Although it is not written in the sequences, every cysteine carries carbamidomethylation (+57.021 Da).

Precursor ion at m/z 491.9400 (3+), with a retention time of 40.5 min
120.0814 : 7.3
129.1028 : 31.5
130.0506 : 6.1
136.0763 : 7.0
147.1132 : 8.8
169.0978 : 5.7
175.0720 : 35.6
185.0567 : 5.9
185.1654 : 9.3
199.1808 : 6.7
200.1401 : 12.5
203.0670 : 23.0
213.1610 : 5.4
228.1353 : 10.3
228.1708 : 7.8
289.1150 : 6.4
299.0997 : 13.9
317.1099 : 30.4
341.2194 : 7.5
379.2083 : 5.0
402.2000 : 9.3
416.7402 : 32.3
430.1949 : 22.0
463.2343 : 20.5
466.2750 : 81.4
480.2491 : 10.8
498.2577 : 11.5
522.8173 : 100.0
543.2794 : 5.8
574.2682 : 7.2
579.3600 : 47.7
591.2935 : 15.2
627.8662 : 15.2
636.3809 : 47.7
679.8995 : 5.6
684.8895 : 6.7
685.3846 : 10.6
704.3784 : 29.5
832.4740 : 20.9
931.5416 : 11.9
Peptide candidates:
1) DSNLIVKKIQGMQ 85%
Mass error: -2.7 ppm
Share of listed intensity explained: 80%
Precursor neutral mass: 1472.798 Da
Order not fixed by the main ion series: K8-Q13
Annotation: 130.05 = y1-NH3, 175.07 = a2, 185.06 = b2-H2O, 185.17 = IV-CO internal, 200.14 = NL-CO internal, 203.07 = b2, 213.16 = IV internal, 228.14 = NL internal, 228.17 = VK internal, 289.12 = a3, 299.10 = b3-H2O, 317.11 = b3, 341.22 = NLI internal, 402.20 = a4, 416.74 = y7++, 430.19 = b4, 466.28 = y8++, 522.82 = y9++, 543.28 = b5, 579.36 = y10++, 627.87 = y11-NH3++, 636.38 = y11++, 679.90 = y12++, 704.38 = y6, 832.47 = y7, 931.54 = y8

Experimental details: Species of origin: Homo sapiens. Fragmentation was carried out by HCD.